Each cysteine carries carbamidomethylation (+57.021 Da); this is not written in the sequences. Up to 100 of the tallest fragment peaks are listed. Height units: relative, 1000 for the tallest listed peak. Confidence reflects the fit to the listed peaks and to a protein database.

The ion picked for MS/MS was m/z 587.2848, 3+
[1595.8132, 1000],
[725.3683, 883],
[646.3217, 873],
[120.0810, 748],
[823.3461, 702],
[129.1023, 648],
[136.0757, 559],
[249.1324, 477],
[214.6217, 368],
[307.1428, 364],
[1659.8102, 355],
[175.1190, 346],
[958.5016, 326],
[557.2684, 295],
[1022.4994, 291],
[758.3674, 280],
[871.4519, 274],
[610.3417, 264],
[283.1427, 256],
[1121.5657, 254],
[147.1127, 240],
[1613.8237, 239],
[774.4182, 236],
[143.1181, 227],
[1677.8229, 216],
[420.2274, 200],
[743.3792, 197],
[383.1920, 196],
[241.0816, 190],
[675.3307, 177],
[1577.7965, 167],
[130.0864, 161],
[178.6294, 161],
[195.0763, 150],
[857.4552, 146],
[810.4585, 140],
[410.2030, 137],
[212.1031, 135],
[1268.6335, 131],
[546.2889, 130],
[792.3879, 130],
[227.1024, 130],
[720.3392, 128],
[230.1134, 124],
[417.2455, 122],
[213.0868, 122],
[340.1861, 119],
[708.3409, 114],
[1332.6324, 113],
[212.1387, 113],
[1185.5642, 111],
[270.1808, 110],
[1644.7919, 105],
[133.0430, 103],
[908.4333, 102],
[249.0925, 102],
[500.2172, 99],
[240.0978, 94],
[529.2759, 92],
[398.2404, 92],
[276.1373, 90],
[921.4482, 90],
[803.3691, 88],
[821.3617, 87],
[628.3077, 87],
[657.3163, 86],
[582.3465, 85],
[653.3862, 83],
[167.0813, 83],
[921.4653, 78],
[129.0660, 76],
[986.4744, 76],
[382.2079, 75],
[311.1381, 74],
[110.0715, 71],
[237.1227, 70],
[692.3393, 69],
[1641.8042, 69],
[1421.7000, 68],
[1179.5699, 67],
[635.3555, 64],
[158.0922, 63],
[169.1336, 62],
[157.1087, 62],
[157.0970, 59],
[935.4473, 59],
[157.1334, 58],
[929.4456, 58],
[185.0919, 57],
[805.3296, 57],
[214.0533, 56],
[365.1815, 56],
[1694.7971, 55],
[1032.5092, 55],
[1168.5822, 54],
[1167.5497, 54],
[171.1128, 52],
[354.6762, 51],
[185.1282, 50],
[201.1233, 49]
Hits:
#1 QEGLFYTM[Oxidation]KPELCK | 0.99
Modified residues: oxidation on M8
Chemical formula: C78H122N18O24S2
Explained intensity: 38%
Bonds covered: 9 of 13
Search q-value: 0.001
Marked peaks:
147.1127: y(1)+
307.1428: y(2)+
420.2274: y(3)+
646.3217: y(5)+
774.4182: y(6)+
921.4482: y(7)+
1022.4994: y(8)+
1185.5642: y(9)+
1332.6324: y(10)+
129.1023: y(1)-H2O+
130.0864: y(1)-NH3+
628.3077: y(5)-H2O+
857.4552: y(7)-CH4SO+
958.5016: y(8)-CH4SO+
1121.5657: y(9)-CH4SO+
1167.5497: y(9)-H2O+
1268.6335: y(10)-CH4SO+
240.0978: b(2)-H2O+
241.0816: b(2)-NH3+
410.2030: b(4)-H2O+
557.2684: b(5)-H2O+
720.3392: b(6)-H2O+
230.1134: a(2)+
340.1861: int. PEL
500.2172: int. PELC
120.0810: imm(F)
133.0430: imm(C(cam))
136.0757: imm(Y)

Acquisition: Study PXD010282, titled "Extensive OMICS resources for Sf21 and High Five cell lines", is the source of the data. Species listed for the study: Spodoptera frugiperda and Trichoplusia ni. The sample: strain: Sf21; material: cells; extract: tryptic peptides, high pH reversed-phase prefractionated; method: MaxQuant Andromeda peak list, HCD FTMS. Digestion enzyme: trypsin. Fragment m/z values are singly charged equivalents where a charge could be assigned, and as recorded otherwise.